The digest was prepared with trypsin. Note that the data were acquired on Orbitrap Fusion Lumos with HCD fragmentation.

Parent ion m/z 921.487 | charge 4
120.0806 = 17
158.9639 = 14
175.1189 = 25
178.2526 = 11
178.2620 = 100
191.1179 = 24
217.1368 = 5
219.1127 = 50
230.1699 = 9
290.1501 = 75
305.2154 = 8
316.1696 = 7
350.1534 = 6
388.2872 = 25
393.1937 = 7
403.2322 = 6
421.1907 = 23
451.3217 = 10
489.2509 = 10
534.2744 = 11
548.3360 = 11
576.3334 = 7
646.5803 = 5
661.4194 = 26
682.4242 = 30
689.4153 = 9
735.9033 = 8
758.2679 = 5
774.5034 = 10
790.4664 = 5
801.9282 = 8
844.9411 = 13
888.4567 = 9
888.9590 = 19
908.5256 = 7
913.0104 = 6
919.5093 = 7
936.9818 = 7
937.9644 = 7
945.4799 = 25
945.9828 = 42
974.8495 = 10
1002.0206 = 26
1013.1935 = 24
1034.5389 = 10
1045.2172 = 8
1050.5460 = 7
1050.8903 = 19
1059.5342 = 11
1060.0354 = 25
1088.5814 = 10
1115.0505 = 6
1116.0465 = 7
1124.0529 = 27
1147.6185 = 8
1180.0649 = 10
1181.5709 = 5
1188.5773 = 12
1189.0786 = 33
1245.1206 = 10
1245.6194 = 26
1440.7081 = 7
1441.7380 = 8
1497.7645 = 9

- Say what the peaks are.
  y1 = 175.1189 | y6 = 682.4242 | y14 2+ = 735.9033 | y16 2+ = 844.9411 | y17 2+ = 888.4567 | y18 2+ = 945.4799 | y19 2+ = 1002.0206 | y20 2+ = 1059.5342 | y21 2+ = 1124.0529 | y22 2+ = 1188.5773 | y23 2+ = 1245.1206 | y26 3+ = 1050.5460 | b2 = 219.1127 | b3 = 290.1501 | b4 = 421.1907 | b5 = 534.2744 | y8-NH3 = 908.5256 | y11-NH3 2+ = 576.3334 | y21-H2O 2+ = 1115.0505 | y22-NH3 2+ = 1180.0649 | a2 = 191.1179 | a4 = 393.1937 | internal AMI = 316.1696 | internal FAM = 350.1534 | internal DK(tmtpro) = 548.3360 | internal IDK(tmtpro) = 661.4194 | internal IIDK(tmtpro) = 774.5034 | internal DK(tmtpro)LE = 790.4664 | imm F = 120.0806 | cleaved tag = 305.2154 | y17 2+ iso1 = 888.9590 | y18 2+ iso1 = 945.9828 | y20 2+ iso1 = 1060.0354 | y22 2+ iso1 = 1189.0786 | y23 2+ iso1 = 1245.6194

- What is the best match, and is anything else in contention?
  1. AFAMIIDK(tmtpro)LEEDINSSMTNSTAASRPPVTLR (99%)

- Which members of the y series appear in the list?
  y1, y6, y14, y16, y17, y18, y19, y20, y21, y22, y23 and y26.

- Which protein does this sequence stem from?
  Poly(rC)-binding protein 1 (Pcbp1, P60335), residues 71 to 101.

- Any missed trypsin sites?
  Number missed: 1, directly after K8.